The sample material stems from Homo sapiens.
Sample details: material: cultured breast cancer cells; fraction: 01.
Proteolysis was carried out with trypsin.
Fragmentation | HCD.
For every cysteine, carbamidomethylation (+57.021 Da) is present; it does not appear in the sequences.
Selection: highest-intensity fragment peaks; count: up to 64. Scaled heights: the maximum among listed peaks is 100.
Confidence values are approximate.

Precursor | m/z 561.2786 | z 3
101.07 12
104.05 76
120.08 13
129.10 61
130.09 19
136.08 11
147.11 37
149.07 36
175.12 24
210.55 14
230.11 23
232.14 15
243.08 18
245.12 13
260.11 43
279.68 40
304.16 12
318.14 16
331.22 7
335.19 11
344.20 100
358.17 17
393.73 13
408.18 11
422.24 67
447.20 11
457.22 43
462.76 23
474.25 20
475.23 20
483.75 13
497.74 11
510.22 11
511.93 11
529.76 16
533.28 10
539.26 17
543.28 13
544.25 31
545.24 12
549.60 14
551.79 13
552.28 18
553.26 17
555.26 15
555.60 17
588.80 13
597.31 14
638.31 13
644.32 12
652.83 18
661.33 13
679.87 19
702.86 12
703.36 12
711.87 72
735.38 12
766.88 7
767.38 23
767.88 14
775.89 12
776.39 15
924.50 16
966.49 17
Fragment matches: y1 +K = 147.11, y4 +M(+15.99)SE = 510.22, y5 +K = 638.31, y8 +NTL = 966.49, y8 2+ = 483.75, y9 2+ +V = 533.28, y10 2+ +Q = 597.31, y11 2+ +Q = 661.33, y12 2+ +T = 711.87, y13 2+ +Q = 775.89, b2 +MQ = 260.11, y1-H2O = 129.10, y1-NH3 = 130.09, y8-NH3 2+ = 475.23, y10-NH3 2+ = 588.80, y11-NH3 2+ = 652.83, y12-H2O 2+ = 702.86, y12-NH3 2+ = 703.36, y13-H2O 2+ = 766.88, y13-NH3 2+ = 767.38, b2-NH3 = 243.08, p-NH3 3+ = 555.60, int QTQ = 358.17, imm(Q) = 101.07, imm(M) = 104.05, y13 2+ isotope = 776.39
Peptide candidates: {"MQTQQVNTLKM(+15.99)SEK": "near certain, 99%"}
Formula: C68H120N20O25S2
Cleavages seen: 9 of 13
From protein: Rho-associated protein kinase 2 (ROCK2, O75116)
Residues: 812-825
Protein's organism: Homo sapiens
Residues the ladder does not order: N7-L9, M11-E13